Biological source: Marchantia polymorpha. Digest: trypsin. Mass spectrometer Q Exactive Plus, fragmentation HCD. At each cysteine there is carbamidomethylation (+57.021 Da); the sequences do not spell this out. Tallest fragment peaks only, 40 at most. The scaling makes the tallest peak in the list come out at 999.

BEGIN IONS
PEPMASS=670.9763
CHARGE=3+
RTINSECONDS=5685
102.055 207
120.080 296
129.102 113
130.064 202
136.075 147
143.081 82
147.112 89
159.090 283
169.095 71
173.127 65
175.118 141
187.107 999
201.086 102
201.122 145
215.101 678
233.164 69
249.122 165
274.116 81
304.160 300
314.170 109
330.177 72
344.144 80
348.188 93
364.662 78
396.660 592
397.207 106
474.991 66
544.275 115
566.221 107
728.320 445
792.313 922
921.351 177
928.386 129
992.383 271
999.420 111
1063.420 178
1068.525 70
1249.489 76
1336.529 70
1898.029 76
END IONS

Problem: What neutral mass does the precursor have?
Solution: First m/z − 1.00728, then × 3: 2009.907 Da.

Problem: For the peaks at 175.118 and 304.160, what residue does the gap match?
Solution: gap=129.042; residue=glutamate (E); residue mass=129.043

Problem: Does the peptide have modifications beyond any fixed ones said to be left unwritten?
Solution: Yes. The peptide carries the following: oxidation on M14.

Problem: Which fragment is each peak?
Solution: y1 +R = 175.12 | y2 +E = 304.16 | y4 +M[Oxidation]D = 566.22 | y6 +PE = 792.31 | y6(2+) = 396.66 | y7 +E = 921.35 | y8 +A = 992.38 | y9 +A = 1063.42 | y10 +W = 1249.49 | y11 +S = 1336.53 | b2 +DV = 215.10 | b3 +V = 314.17 | y6-64 = 728.32 | y6-64(2+) = 364.66 | b4-18 = 397.21 | b5-18 = 544.28 | a2 = 187.11 | internal AA = 143.08 | internal VT-28 = 173.13 | internal AE = 201.09 | internal VT = 201.12 | internal TF = 249.12 | internal SW = 274.12 | internal VTF-18 = 330.18 | internal VTF = 348.19 | immonium E = 102.06 | immonium F = 120.08 | immonium W = 159.09

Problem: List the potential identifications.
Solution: DVVTFLSWAAEPEM[Oxidation]DER
Probability correct: 99%